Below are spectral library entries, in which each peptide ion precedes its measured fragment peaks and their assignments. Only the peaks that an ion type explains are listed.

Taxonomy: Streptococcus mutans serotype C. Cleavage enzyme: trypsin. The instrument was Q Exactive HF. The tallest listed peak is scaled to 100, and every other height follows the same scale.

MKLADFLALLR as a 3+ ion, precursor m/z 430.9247
pico 120.081 intens. 38 "F immonium"
pico 157.133 intens. 18 "int LA-CO"
pico 175.118 intens. 39 "y1"
pico 185.128 intens. 7 "int LA"
pico 271.177 intens. 8 "y2-NH3"
pico 288.203 intens. 21 "y2"
pico 300.157 intens. 6 "int LAD"
pico 401.287 intens. 33 "y3"
pico 472.323 intens. 100 "y4"
pico 585.405 intens. 9 "y5"
pico 706.361 intens. 9 "b6"
How sure: 0.99

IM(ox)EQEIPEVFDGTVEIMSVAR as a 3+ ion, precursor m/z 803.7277
pico 175.119 intens. 12 "y1"
pico 227.103 intens. 58 "int PE"
pico 261.125 intens. 15 "b2"
pico 326.170 intens. 16 "b3-CH4SO"
pico 432.257 intens. 20 "y4"
pico 518.230 intens. 13 "b4"
pico 563.297 intens. 45 "y5"
pico 588.266 intens. 22 "int PEVFD"
pico 647.268 intens. 70 "b5"
pico 676.375 intens. 54 "y6"
pico 696.352 intens. 12 "b6-CH4SO"
pico 760.355 intens. 55 "b6"
pico 805.418 intens. 100 "y7"
pico 904.490 intens. 54 "y8"
pico 986.443 intens. 22 "b8"
pico 988.495 intens. 13 "y9-NH3"
pico 1005.548 intens. 13 "y9"
pico 1062.554 intens. 54 "y10"
pico 1085.506 intens. 14 "b9"
pico 1177.579 intens. 39 "y11"
pico 1324.656 intens. 20 "y12"
How sure: 0.99